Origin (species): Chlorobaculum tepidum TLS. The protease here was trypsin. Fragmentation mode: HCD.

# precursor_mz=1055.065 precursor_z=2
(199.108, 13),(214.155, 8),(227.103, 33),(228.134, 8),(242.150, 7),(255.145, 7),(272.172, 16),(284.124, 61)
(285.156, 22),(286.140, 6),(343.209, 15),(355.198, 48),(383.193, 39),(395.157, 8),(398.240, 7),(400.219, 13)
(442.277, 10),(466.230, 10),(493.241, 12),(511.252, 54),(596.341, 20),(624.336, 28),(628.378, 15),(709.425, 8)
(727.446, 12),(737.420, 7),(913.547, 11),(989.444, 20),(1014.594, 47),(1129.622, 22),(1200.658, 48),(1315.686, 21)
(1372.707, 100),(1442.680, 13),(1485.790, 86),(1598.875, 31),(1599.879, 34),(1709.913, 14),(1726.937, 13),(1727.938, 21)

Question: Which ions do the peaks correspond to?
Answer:
ion	m/z
y2 +PR	272.172
y3 +A	343.209
y4 +V	442.277
y6 +SV	628.378
y7 +V	727.446
y9 +SV	913.547
y10 +T	1014.594
y11 +D	1129.622
y12 +A	1200.658
y13 +D	1315.686
y14 +G	1372.707
y15 +L	1485.790
y16 +I	1598.875
y17 +Q	1726.937
b2 +PE	227.103
b3 +G	284.124
b4 +V	383.193
b5 +Q	511.252
b6 +I	624.336
b7 +L	737.420
y2-17	255.145
y17-17	1709.913
b5-18	493.241
a2	199.108
a4	355.198
a6	596.341
a7	709.425
int. QI-28	214.155
int. VQ	228.134
int. QI	242.150
int. GVQ	285.156
int. EGV	286.140
int. GVQI	398.240
y16 13C	1599.879
y17 13C	1727.938

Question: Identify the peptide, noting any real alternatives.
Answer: PEGVQILGDADTSVVSVVAPR (near certain, 99%)

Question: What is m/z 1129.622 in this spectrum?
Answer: m/z 1129.622 is y11: the last 11 residues (DTSVVSVVAPR), charge 1+.

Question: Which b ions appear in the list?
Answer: b2, b3, b4, b5, b6 and b7.